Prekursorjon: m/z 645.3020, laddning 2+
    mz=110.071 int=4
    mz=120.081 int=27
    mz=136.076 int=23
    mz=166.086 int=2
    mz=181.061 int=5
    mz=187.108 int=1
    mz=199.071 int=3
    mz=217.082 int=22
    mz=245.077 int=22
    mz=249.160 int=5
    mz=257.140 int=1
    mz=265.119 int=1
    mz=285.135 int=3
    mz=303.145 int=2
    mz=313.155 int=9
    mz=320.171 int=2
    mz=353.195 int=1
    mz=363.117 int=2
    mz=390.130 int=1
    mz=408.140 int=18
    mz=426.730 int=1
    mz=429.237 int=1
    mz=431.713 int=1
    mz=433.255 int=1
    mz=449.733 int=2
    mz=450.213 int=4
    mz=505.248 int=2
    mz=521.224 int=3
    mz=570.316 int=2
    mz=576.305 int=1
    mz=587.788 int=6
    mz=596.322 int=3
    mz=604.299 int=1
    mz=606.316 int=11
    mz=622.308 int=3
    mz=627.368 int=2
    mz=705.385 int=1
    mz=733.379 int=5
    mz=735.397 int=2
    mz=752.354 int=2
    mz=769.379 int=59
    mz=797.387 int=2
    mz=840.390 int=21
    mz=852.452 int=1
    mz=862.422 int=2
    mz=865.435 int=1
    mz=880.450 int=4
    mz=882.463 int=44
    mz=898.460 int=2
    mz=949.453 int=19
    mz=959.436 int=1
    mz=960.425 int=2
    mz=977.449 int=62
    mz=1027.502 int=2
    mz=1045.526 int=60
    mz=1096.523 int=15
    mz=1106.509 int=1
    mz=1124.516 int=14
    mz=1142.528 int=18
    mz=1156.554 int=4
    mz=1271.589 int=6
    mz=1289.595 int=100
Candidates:
* DEYIYRHFF [99%]
Mods: none
Precursor mass error: +1.4 ppm
Bonds covered: 8 of 8
Taxon: Homo sapiens
Observed mass: 1288.589 Da
Order not fixed by the main ion series: none
Peak identities: immonium H = 110.071, immonium F = 120.081, immonium Y = 136.076, y1 = 166.086, a2 = 217.082, b2 = 245.077, internal-HF-CO = 257.140, internal-HF = 285.135, y2 = 313.155, internal-YR = 320.171, b3-H2O = 390.130, b3 = 408.140, internal-IYR = 433.255, y3 = 450.213, b4 = 521.224, internal-IYRH = 570.316, y8 2+ = 587.788, internal-YIYR = 596.322, internal-YRHF = 604.299, y4 = 606.316, y5-NH3 = 752.354, y5 = 769.379, b6 = 840.390, y6-NH3 = 865.435, y6 = 882.463, a7 = 949.453, b7-H2O = 959.436, b7-NH3 = 960.425, b7 = 977.449, y7 = 1045.526, a8 = 1096.523, b8-H2O = 1106.509, b8 = 1124.516, y8-H2O = 1156.554, prec = 1289.595

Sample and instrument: The sample was taken from Homo sapiens. The sample: material: primary tumor tissue (large intestine); clinical group: colorectal adenocarcinoma; extract: HLA class I peptides (W6/32 immunoprecipitation). The peptides were not produced by a protease digestion step. For these measurements the instrument was Orbitrap Ascend.